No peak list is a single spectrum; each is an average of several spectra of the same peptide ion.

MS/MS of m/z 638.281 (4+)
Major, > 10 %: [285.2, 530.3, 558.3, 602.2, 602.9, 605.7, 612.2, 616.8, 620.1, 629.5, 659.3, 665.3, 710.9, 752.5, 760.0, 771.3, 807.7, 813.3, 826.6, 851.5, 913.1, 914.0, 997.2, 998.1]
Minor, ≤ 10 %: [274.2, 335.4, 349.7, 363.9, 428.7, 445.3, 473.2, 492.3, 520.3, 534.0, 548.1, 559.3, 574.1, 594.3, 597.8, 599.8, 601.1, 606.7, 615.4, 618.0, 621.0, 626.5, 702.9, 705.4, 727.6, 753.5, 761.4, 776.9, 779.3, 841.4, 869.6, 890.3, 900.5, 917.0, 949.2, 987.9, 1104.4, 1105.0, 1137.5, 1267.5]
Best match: LC(cam)FHPASSVFHYGFEC(cam)FEGMK
Confidence: confident
Not ruled out: none close
Modified residues: carbamidomethylation on C2 and carbamidomethylation on C16
Formula: C117H160N28O31S3
Bond coverage: 10 of 20
Source protein: Branched-chain-amino-acid aminotransferase, mitochondrial (eca39, O14370)
Protein's organism: Schizosaccharomyces pombe
Order not shown by the fragments: L1-C2, P5-A6, S8-F10, F14-E15, C16-K21
Marked peaks: {"y6": 771.3, "y9": 1104.4, "y10": 1267.5, "y11++": 702.9, "y14++": 869.6, "y15++": 913.1, "y17++": 997.2, "y17+++": 665.3, "y18+++": 710.9, "y19+++": 760.0, "b2": 274.2, "b4": 558.3, "b6++": 363.9, "b13++": 752.5, "b15++": 890.3, "a4": 530.3, "y5-NH3 or b15+++": 594.3, "b7 or y20+++": 813.3, "b4 isotope": 559.3}

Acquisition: Derived from Schizosaccharomyces pombe. The peptide ions were fragmented by CID. Fragment masses are of low resolution, good to about 0.5 m/z.